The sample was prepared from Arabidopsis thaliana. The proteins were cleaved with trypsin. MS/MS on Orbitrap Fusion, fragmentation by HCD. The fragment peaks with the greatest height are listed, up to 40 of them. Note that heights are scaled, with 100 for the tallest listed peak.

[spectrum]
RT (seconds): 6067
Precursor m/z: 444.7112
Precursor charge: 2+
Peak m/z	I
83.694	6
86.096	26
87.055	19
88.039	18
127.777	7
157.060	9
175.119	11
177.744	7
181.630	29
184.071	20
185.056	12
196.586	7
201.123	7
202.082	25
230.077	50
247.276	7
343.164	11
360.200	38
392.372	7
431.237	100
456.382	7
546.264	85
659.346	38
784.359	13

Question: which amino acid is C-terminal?
Arginine, R.

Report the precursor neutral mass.
The neutral mass is 887.408 Da, from (m/z − 1.00728) × 2.

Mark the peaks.
175.12 is y(1), 360.20 is y(4), 431.24 is y(5), 546.26 is y(6), 659.35 is y(7), 230.08 is b(2), 343.16 is b(3), 87.06 is a(1), 202.08 is a(2), 86.10 is imm. L/I, 88.04 is imm. D

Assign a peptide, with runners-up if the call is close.
  NDLDAGAGR: very high

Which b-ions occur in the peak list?
b2 and b3.

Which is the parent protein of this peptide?
Ribulose bisphosphate carboxylase/oxygenase activase, chloroplastic (RCA, P10896), residues 228 to 236 (other genes whose proteins hold it: 1).

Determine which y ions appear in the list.
y1, y4, y5, y6 and y7.

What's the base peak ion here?
m/z: 431.237 | Ion: y(5) | Description: the last 5 residues (AGAGR), charge 1+